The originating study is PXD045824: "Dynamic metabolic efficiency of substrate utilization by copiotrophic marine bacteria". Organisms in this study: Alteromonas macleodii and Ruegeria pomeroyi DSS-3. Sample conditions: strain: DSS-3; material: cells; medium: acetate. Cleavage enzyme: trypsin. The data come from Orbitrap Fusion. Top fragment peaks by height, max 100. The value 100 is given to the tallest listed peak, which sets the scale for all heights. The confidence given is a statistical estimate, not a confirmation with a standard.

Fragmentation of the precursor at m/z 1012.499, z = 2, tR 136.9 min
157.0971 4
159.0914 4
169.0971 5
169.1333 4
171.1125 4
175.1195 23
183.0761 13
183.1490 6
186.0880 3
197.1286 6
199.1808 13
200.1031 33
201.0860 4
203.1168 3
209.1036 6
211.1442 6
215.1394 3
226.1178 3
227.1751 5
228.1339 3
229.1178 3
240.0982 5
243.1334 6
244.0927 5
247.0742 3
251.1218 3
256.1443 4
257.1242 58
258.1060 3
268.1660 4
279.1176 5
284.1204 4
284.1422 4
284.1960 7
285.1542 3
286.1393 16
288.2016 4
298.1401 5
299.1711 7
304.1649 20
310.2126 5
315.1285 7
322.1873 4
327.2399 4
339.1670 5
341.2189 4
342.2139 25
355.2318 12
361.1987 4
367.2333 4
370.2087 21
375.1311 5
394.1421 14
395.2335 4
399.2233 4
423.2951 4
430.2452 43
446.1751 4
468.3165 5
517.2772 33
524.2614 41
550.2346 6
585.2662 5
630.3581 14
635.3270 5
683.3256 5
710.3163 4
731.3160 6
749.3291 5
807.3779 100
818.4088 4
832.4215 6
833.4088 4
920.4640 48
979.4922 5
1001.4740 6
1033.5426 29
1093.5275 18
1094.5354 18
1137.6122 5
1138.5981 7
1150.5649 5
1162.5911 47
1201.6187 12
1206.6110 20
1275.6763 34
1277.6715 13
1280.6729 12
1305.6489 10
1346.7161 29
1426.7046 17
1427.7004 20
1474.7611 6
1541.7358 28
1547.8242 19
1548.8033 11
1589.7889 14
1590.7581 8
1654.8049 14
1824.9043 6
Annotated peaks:
- y6, 807.3779
- y7, 920.4640
- y9, 1162.5911
- y3, 524.2614
- y10, 1275.6763
- y8(2+), 517.2772
- y8, 1033.5426
- y11, 1346.7161
- y1, 175.1195
- b3, 304.1649
- int(FMD), 394.1421
- y13, 1589.7889
- int(DQA), 315.1285
- y12, 1474.7611
- b7-18, 731.3160
- b5, 550.2346
- b7, 749.3291
- int(MDQ), 375.1311
- y5, 710.3163
- b2, 157.0971
- Imm-W, 159.0914
- y2, 361.1987
Peptide: GVFMDQALEILPADYWR (near certain)
Modifications: none
Molecular formula: C94H138N22O26S
Share of listed intensity explained: 40%
Bond coverage: 14 of 16
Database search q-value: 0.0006
Taxon: Ruegeria pomeroyi
Precursor neutral mass: 2022.983 Da